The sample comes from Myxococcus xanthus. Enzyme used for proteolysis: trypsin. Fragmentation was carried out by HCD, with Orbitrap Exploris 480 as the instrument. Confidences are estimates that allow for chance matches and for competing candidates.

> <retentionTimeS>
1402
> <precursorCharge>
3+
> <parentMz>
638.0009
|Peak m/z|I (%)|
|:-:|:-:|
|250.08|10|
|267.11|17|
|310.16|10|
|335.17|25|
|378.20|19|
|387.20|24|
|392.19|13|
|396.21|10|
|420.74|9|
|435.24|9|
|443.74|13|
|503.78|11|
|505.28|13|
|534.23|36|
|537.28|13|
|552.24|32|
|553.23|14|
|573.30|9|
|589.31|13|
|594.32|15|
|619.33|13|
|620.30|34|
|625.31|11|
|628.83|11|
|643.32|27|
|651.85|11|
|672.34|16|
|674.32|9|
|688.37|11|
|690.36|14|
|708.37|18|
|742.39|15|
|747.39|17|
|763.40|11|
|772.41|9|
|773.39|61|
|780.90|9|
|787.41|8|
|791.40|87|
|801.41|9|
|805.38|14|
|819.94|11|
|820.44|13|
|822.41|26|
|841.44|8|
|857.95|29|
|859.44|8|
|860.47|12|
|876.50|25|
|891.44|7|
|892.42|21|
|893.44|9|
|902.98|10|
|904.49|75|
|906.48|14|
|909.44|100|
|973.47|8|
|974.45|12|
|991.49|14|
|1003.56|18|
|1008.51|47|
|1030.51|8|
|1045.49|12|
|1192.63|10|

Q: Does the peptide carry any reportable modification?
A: No modifications to list.

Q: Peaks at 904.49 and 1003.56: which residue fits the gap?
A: Here the gap is 99.07, a match for valine (V) with its residue mass of 99.07.

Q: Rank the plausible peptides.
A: FRGEVTTIVSNNSNFVK
Confidence in the match: near certain, 99%

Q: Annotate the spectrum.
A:
594.32	y5
708.37	y6
822.41	y7
909.44	y8
1008.51	y9
589.31	b5
690.36	b6
791.40	b7
396.21	b7(2+)
904.49	b8
1003.56	b9
805.38	y7-NH3
891.44	y8-H2O
892.42	y8-NH3
991.49	y9-NH3
672.34	b6-H2O
773.39	b7-H2O
387.20	b7-H2O(2+)
443.74	b8-H2O(2+)
537.28	b10-NH3(2+)
876.50	a8

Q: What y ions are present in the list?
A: y5, y6, y7, y8 and y9.

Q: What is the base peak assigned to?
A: The ion observed at m/z 909.44 is y8. It represents the last 8 residues (SNNSNFVK), charge 1+.